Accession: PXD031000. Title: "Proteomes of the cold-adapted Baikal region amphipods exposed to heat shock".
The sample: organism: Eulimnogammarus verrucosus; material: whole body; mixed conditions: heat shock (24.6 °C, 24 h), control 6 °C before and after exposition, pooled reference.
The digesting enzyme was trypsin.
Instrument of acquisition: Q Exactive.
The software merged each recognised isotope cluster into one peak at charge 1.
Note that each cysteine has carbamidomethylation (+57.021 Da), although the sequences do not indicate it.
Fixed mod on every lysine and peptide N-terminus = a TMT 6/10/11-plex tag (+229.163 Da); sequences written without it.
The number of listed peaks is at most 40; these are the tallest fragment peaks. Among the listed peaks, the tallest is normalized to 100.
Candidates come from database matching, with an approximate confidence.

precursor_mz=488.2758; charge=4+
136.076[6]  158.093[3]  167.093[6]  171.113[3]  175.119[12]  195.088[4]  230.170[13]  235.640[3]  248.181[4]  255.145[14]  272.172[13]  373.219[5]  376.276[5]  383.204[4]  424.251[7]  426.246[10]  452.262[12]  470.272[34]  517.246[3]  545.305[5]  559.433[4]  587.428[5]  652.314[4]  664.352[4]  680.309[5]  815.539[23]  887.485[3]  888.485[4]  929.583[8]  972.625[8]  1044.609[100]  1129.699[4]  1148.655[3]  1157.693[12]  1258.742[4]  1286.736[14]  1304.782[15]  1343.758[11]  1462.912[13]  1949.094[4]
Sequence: KIDNDLEGHPTPR
Assignment confidence: 99%
Precursor mass error: +0.2 ppm
Backbone bonds with an ion: 11 of 12
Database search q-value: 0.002
Precursor neutral mass: 1949.074 Da
Assigned peaks: 158.093 is y1-NH3 | 167.093 is internal GH-CO | 175.119 is y1 | 195.088 is internal GH | 230.170 is tag ion | 235.640 is y4^2 | 255.145 is y2-NH3 | 272.172 is y2 | 373.219 is y3 | 452.262 is y4-H2O | 470.272 is y4 | 559.433 is a1 | 587.428 is b1 | 664.352 is y6 | 815.539 is b3 | 888.485 is b12^2 | 929.583 is b4 | 1044.609 is b5 | 1129.699 is a6 | 1157.693 is b6 | 1258.742 is a7 | 1286.736 is b7 | 1343.758 is b8